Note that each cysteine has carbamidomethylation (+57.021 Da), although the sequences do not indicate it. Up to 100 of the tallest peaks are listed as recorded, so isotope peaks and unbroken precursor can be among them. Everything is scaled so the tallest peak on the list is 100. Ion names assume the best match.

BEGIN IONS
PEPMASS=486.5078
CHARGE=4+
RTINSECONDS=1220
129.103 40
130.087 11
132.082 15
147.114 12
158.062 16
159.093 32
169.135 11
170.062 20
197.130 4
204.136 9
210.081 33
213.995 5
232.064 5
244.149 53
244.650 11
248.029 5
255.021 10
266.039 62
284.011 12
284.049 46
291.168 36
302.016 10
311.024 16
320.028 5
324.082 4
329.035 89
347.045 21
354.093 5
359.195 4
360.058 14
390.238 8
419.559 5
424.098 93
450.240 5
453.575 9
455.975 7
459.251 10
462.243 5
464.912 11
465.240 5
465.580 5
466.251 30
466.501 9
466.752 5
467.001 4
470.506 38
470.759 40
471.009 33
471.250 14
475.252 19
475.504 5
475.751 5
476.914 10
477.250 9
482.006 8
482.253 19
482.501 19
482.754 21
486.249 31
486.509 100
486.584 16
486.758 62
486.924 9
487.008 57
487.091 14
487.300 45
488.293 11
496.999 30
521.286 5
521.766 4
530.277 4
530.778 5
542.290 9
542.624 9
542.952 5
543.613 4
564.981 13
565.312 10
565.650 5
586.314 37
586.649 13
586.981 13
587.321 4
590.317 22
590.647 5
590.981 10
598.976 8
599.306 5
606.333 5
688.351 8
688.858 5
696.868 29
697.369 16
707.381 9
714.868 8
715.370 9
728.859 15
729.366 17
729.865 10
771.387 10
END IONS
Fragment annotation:
y1	147.114
y2	204.136
y3	291.168
y4	390.238
y5^2	244.149
y7	771.387
y15^3	543.613
b4	586.314
b9^2	530.277
b12^2	728.859
y1-H2O	129.103
y1-NH3	130.087
parent-CH4SO^4	470.506
parent-H2O^4	482.006
parent-NH3^4	482.253
parent^4	486.509
immonium W	159.093
y5^2 M+1	244.650
parent-CH4SO^4 M+1	470.759
parent-CH4SO^4 M+2	471.009
parent-NH3^4 M+1	482.501
parent-NH3^4 M+2	482.754
parent^4 M+1	486.758
parent^4 M+2	487.008
b9^2 M+1	530.778
b4 M+1	587.321
b12^2 M+1	729.366
b12^2 M+2	729.865
Rank 1: WKRDSSGNKIM[Oxidation]HPVSGK
Chance of being right: 0.99
Elemental formula: C83H135N27O25S; Calculated mass: 1941.9843 Da; Cleavages seen: 9 of 16; Source protein: ADP-ribose pyrophosphatase, mitochondrial (NUDT9, Q9BW91); Protein positions: 178-194; Order not shown by the fragments: W1-K2, R3-D4, S5-K9, M11-H12

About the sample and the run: organism=Homo sapiens. Enzymatic digestion was performed using trypsin. Fragmentation | HCD.